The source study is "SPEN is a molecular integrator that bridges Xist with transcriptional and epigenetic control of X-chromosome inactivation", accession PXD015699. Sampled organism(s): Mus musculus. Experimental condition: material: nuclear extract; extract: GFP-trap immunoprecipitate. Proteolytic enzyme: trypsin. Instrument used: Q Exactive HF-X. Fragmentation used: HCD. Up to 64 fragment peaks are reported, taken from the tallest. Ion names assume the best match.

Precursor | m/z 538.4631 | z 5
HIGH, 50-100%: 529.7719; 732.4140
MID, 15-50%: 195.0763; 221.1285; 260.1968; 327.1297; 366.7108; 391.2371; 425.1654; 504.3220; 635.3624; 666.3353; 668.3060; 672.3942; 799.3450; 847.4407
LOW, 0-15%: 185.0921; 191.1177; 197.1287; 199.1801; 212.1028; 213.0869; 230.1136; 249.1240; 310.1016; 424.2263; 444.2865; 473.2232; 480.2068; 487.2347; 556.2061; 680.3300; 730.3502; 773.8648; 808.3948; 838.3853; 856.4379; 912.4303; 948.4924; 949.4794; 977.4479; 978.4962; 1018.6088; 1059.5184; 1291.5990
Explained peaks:
977.45  y9
1291.60  y12 +DAK
730.35  y14 2+ +PA
487.23  y14 3+
773.86  y15 2+ +S
838.39  y16 2+ +E
666.34  b6
Candidates:
* SRGFAFVTFESPADAKDAARDMNGK 90%
PTMs: none
Elemental formula: C116H178N34O38S
Calculated mass: 2687.2762 Da
Precursor error: +1.1 ppm
Matched intensity: 10%
Bond coverage: 6 of 24
Measured neutral mass: 2687.279 Da
Residues the ladder does not order: S1-F6, V7-F9, P12-A13, D14-K16, D17-K25
Likely interfering peptide: QTDPMIMLK, 2+, precursor 538.78. Ions: b2 230.11, y2 260.20, y3 391.24, y4 504.32, y5 635.36, y6 732.41, y7 847.44, y8 948.49